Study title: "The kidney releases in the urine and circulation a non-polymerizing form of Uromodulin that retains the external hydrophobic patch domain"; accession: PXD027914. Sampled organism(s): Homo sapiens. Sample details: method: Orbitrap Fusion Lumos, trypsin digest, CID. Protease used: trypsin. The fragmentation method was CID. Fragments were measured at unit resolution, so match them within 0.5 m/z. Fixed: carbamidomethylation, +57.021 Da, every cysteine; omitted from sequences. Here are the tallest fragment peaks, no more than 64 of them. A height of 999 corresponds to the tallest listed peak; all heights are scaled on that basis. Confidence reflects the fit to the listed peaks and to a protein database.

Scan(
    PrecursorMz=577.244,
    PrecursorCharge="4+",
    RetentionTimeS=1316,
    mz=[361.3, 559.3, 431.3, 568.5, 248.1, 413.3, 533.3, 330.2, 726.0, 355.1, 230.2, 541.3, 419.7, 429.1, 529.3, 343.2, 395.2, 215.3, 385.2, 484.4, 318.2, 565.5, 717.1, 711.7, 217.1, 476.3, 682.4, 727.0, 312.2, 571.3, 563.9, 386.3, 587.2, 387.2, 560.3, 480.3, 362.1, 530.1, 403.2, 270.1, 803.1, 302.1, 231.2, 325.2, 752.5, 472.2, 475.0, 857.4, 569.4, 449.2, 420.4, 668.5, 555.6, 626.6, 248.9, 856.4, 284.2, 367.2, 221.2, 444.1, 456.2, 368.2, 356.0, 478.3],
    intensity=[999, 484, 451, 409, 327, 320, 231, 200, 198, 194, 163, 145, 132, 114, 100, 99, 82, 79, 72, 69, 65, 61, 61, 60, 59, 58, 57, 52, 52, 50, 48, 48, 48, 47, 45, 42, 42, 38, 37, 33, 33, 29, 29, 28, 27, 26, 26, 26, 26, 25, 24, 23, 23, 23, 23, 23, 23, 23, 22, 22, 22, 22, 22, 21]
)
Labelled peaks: 429.1 -> y4, 587.2 -> y6, 856.4 -> y9, 726.0 -> b12++
Leading candidate: SHEIWTHSCPQSPGN[Deamidated]GTDASH
Confidence: 0.60
Could also be: n/a
Measured neutral mass: 2304.947 Da